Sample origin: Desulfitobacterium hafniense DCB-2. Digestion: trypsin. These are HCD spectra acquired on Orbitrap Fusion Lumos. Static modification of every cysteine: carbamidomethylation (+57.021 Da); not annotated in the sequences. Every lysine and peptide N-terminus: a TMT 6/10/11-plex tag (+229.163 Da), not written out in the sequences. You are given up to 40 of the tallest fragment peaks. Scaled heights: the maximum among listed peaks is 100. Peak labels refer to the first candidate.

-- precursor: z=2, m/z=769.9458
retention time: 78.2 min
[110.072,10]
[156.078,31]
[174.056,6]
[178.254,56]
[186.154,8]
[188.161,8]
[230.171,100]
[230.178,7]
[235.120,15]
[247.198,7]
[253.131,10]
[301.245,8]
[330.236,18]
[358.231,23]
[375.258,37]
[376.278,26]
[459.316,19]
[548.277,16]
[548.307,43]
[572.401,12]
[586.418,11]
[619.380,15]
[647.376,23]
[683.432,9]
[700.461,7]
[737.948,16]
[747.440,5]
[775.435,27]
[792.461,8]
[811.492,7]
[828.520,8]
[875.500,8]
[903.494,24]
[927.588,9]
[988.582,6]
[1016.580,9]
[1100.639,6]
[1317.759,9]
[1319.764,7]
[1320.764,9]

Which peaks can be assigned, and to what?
[(376.278, "y1"), (358.231, "b1"), (548.307, "b2"), (647.376, "b3"), (775.435, "b4"), (903.494, "b5"), (1016.580, "b6"), (459.316, "y2-CH4SO"), (572.401, "y3-CH4SO"), (700.461, "y4-CH4SO"), (828.520, "y5-CH4SO"), (927.588, "y6-CH4SO"), (330.236, "a1"), (619.380, "a3"), (747.440, "a4"), (875.500, "a5"), (988.582, "a6"), (737.948, "p-CH4SO++"), (230.171, "intact tag")]

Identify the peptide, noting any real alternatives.
QW(kyn)VQQLM(ox)K
How sure: strong

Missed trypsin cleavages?
It has none.

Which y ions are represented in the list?
y1.